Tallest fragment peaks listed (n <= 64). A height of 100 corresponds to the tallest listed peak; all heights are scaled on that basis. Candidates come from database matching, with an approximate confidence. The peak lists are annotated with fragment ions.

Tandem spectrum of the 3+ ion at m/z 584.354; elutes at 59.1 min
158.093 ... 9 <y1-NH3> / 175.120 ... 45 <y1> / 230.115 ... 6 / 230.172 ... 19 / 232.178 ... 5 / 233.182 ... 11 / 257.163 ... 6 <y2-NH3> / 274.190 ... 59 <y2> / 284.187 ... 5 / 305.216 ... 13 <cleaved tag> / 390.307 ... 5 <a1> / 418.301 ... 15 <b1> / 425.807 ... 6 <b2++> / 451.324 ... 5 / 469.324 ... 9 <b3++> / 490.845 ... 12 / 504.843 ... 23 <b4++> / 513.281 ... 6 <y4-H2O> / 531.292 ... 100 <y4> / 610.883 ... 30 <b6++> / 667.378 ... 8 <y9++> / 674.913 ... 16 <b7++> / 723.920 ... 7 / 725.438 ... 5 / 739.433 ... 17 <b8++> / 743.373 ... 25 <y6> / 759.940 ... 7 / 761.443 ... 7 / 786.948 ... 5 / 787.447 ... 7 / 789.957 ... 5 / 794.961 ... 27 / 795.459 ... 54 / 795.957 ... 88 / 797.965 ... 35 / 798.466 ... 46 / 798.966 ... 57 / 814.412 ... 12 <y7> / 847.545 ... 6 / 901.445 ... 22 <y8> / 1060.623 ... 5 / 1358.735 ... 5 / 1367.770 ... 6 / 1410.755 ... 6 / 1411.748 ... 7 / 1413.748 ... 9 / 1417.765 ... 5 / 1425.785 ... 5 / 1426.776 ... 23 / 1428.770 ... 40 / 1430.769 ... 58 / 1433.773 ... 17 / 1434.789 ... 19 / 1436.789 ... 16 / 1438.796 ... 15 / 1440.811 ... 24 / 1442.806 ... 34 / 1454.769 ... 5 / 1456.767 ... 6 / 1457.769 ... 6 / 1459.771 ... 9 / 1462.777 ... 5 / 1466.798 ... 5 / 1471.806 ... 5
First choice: (tmtpro)-LK(tmtpro)SAPDQEVR, probability 99%
PTMs: a TMTpro tag on the N-terminus and a TMTpro tag on K2; Formula: C64[13C]14H133N17[15N]4O23; Bonds covered: 8 of 9; From protein: ADP-ribosylation factor-like protein 3 (Arl3, Q9WUL7); Location: 10-19; Taxon: Mus musculus

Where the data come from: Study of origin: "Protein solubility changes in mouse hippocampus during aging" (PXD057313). Sample: Mus musculus. Recorded for this sample: run type: fraction series; material: hippocampus; fraction: 6. The enzyme used for digestion was trypsin. Setup: Orbitrap Exploris 480, HCD.